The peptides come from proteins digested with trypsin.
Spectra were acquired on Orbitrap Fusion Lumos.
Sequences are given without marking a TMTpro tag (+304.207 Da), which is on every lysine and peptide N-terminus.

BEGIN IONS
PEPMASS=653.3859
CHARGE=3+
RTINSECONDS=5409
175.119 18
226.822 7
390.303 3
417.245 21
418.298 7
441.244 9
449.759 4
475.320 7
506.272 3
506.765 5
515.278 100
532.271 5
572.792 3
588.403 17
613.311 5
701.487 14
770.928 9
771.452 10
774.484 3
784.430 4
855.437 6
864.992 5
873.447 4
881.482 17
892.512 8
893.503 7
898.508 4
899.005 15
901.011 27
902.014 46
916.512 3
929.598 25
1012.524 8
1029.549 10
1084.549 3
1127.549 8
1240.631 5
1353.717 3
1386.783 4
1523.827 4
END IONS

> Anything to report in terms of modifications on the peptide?
No modification to report.

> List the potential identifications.
IGLLLDMPLRDIER (firm)

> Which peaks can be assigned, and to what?
y1 175.12
a1 390.30
y3 417.25
b1 418.30
y7-NH3++ 441.24
y7++ 449.76
b2 475.32
y8-H2O++ 506.27
y8-NH3++ 506.77
y8++ 515.28
y4 532.27
y9++ 572.79
b3 588.40
b4 701.49
y13++ 770.93
b11++ 771.45
y6-NH3 784.43
y7-NH3 881.48
b13++ 892.51
y7 898.51
b6 929.60
y8-NH3 1012.52
y8 1029.55
y9-NH3 1127.55
y10-NH3 1240.63
y11-NH3 1353.72
y13-NH3 1523.83

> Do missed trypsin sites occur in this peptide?
Uncut after R10; total 1.